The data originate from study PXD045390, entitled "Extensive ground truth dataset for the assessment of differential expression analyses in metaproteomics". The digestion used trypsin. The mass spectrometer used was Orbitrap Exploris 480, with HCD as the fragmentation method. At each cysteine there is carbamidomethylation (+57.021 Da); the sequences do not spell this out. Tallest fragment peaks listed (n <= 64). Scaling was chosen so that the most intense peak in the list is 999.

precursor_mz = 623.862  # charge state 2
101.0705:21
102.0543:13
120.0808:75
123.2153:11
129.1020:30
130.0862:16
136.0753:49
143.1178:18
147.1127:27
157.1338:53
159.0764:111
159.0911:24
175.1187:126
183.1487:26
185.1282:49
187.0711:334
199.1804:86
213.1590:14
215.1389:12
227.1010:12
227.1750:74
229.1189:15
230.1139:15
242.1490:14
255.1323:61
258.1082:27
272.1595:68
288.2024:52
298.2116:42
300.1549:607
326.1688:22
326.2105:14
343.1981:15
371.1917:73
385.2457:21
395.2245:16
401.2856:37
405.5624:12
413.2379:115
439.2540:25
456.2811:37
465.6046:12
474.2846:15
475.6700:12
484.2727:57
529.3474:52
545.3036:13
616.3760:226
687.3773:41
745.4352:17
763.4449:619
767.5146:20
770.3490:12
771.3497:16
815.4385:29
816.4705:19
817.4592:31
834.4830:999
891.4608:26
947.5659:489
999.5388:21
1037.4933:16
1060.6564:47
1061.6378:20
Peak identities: 101.0705 -> imm(Q); 120.0808 -> imm(F); 157.1338 -> int(AL-28); 159.0764 -> a2; 175.1187 -> y1; 185.1282 -> int(AL); 187.0711 -> b2; 199.1804 -> int(LL-28); 227.1750 -> int(LL); 242.1490 -> int(QL); 272.1595 -> a3; 288.2024 -> y2; 298.2116 -> int(ALL); 300.1549 -> b3; 385.2457 -> a4; 395.2245 -> b4-18; 401.2856 -> y3; 413.2379 -> b4; 456.2811 -> a5; 474.2846 -> y8^2; 484.2727 -> b5; 529.3474 -> y4; 616.3760 -> y5; 745.4352 -> y6-18; 763.4449 -> y6; 816.4705 -> y7-18; 817.4592 -> y7-17; 834.4830 -> y7; 947.5659 -> y8; 1060.6564 -> y9
Rank 1: DALLAFSQLIR
ID confidence: almost certain
Other candidates: n/a
Modified residues: none | Matched intensity: 85% | Bond coverage: 9 of 10 | Protein match: DNA binding protein (pRL110193, Q1M6J3) | Protein positions: 15-25 | Species: Rhizobium johnstonii | Measured neutral mass: 1245.709 Da | Order taken from the database: D1-A2